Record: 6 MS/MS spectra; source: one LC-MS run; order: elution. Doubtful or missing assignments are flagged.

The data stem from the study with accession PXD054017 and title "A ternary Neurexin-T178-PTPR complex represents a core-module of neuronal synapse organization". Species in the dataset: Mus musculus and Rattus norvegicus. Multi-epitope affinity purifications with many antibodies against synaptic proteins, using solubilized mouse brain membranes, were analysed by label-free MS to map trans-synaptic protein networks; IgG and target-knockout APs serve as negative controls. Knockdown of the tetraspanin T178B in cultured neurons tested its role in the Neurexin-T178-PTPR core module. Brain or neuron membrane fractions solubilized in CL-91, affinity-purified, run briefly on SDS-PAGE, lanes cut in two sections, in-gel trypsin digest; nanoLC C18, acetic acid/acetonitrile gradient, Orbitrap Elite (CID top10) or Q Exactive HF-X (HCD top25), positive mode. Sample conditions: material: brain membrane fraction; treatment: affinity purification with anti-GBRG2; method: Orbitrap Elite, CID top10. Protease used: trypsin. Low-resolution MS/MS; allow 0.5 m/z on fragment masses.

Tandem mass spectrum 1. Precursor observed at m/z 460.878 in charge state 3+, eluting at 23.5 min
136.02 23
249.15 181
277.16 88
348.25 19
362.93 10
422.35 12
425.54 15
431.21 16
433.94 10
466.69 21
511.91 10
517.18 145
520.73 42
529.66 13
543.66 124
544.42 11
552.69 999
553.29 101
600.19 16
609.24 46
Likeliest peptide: YLATAS[Formyl]TM[Oxidation]DHAR - about even, 55% or YLATAST[Formyl]M[Oxidation]DHAR - less likely, 30% or something else - less likely, 15%
The fragments leave the site open.
Ion assignments under the best match:
- a2, 249.15
- b2, 277.16
- y8++, 466.69
- y9++, 517.18
- y10-H2O++, 543.66
- y10++, 552.69
- y11++, 609.24

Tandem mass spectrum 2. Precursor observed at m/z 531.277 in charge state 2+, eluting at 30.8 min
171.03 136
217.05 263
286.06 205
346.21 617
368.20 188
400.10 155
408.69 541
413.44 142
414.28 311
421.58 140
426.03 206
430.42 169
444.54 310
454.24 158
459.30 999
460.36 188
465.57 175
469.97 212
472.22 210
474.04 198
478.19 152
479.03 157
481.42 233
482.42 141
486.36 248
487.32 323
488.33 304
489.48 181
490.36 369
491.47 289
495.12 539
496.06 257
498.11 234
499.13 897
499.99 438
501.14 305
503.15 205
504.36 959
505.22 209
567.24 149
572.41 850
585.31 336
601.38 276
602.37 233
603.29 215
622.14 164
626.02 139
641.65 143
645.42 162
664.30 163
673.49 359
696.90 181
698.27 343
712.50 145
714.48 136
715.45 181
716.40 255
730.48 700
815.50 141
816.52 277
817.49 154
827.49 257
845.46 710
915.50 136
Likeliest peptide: S[Formyl]TDGTILAQK - about even, 45% or [Formyl]-STDGTILAQK - less likely, 20% or ST[Formyl]DGTILAQK - less likely, 20%
The fragments leave the site open.
Ion assignments under the best match:
- b2, 217.05
- y3, 346.21
- y4, 459.30
- y4 isotope, 460.36
- b5-H2O, 472.22
- y5, 572.41
- b6-H2O, 585.31
- y6, 673.49
- y7-H2O, 712.50
- b7, 716.40
- y7, 730.48
- y8-H2O, 827.49
- y8, 845.46
- b9, 915.50

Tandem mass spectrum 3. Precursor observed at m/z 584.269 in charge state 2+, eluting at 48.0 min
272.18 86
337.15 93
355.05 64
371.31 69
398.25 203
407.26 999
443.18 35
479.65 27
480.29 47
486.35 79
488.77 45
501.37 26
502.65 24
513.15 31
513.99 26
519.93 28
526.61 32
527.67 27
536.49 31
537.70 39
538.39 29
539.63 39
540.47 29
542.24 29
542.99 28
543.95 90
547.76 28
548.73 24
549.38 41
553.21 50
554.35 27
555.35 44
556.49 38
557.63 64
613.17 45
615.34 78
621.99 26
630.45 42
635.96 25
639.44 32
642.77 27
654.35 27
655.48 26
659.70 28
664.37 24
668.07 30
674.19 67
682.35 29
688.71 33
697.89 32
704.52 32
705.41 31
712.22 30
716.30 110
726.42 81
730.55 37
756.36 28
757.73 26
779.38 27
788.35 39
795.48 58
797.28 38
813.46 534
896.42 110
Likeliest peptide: [Formyl]-YYPTEDVPR - highly likely, 85% or something else - less likely, 15%
Explained intensity: 60%
Cleavages seen: 6 of 8
Ion assignments:
- y2, 272.18
- b2-H2O, 337.15
- y3, 371.31
- y7-H2O++, 398.25
- y7++, 407.26
- y4, 486.35
- b4, 553.21
- y5, 615.34
- b5-H2O, 664.37
- b5, 682.35
- y6, 716.30
- b6-H2O, 779.38
- y7-H2O, 795.48
- b6, 797.28
- y7, 813.46
- b7, 896.42

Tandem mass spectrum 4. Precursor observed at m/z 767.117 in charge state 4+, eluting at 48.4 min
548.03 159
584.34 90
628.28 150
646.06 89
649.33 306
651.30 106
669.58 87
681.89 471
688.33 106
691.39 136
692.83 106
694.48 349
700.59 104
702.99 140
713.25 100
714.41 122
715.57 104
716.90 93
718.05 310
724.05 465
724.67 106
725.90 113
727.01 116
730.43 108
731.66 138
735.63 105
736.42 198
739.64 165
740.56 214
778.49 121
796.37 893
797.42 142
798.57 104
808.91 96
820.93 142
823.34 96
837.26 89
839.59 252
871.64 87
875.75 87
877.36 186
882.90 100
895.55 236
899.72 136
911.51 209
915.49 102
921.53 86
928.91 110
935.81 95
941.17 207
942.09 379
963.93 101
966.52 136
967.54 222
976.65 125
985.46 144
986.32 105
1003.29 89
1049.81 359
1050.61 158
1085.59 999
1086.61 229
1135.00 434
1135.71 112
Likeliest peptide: SSGNERPAQSSDVSHTLESEAVFTQSSVK as its M+1 isotope - highly likely, 90%
Explained intensity: 41%
Cleavages seen: 8 of 28
Ion assignments:
- y6, 649.33
- b21+++, 724.05
- y7, 796.37
- y7 isotope, 797.42
- b16++, 820.93
- y16++, 875.75
- b17++ or y8-H2O, 877.36
- y8, 895.55
- b18++, 942.09
- y9, 966.52
- b19++, 985.46
- b20++, 1049.81
- b21++, 1085.59
- b22++, 1135.00

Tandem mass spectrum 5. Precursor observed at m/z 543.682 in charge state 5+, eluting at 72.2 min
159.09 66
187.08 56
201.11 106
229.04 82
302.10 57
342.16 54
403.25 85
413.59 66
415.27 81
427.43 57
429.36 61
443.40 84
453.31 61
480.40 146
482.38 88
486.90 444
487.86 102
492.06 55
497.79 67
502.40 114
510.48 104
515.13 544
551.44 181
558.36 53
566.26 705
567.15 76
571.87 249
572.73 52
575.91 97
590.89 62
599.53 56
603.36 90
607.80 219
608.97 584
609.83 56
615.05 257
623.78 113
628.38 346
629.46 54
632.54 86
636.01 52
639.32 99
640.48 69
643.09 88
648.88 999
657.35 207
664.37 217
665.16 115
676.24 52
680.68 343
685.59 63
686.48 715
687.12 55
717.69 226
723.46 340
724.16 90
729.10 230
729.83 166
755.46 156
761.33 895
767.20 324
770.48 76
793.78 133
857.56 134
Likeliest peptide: SVDILELTEQEELLQFHYHTLR as its M+1 isotope - almost certain, 99%
Explained intensity: 32%
Cleavages seen: 11 of 21
Ion assignments:
- a2, 159.09
- b2, 187.08
- b3, 302.10
- b4, 415.27
- y8++, 551.44
- y9++, 607.80
- b6-H2O, 639.32
- y15+++, 648.88
- b6, 657.35
- y10++, 664.37
- y16+++, 686.48
- y11++, 729.10
- y18+++, 767.20
- b7, 770.48
- y12++, 793.78
- y13++, 857.56

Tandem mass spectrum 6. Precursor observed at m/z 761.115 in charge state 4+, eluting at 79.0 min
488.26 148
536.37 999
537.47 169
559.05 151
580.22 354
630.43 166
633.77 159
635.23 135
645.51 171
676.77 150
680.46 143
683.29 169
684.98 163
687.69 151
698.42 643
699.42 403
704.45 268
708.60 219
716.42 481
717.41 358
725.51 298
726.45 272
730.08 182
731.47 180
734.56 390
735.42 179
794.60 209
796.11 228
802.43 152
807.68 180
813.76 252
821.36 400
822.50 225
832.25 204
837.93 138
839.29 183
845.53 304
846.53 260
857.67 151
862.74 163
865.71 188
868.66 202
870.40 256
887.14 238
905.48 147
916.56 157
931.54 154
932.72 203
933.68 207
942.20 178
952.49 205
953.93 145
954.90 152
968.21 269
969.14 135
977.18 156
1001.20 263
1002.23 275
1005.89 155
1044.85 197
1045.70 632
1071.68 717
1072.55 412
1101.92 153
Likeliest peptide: FSSPSFVSISNDC[Carbamidomethyl]YQYSPEFPLDILK as its M+1 isotope - highly likely, 85% or something else - less likely, 15%
Explained intensity: 30%
Cleavages seen: 7 of 25
Ion assignments:
- y4 or b5-H2O, 488.26
- y9++, 536.37
- y6-H2O, 680.46
- y6, 698.42
- b8-H2O, 821.36
- b8-H2O isotope, 822.50
- b8, 839.29
- y7, 845.53
- y14++, 887.14
- b16++, 942.20
- b9, 952.49
- y9, 1071.68
- y9 isotope, 1072.55